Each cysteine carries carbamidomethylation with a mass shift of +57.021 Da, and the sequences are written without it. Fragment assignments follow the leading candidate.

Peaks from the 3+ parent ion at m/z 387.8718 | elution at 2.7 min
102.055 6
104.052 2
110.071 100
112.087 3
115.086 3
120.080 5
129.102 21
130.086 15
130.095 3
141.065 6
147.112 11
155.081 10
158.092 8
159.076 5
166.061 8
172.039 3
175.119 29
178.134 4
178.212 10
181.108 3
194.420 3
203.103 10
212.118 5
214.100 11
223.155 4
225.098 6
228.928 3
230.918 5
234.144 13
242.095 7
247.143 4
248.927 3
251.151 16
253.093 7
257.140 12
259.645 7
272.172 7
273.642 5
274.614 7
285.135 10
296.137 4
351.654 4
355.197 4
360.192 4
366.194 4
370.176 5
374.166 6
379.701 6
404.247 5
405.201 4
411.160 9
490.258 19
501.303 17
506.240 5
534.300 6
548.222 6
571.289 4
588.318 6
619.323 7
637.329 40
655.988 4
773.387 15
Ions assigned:
y1 147.11
y2 234.14
y4 404.25
y5 501.30
b2 251.15
b5²⁺ 273.64
y1-H2O 129.10
y1-NH3 130.09
a2 223.16
internal-HSA 296.14
internal-PGLS 355.20
internal-SAHD 411.16
immonium H 110.07
Best hit: LHSAHDPGLSK
P(correct): 99%
PTMs: none | Elemental formula: C50H80N16O16 | Cleavages seen: 6 of 10

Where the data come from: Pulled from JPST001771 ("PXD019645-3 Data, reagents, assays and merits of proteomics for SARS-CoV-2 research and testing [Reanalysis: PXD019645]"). Enzyme: trypsin. These spectra were measured on Orbitrap Fusion Lumos.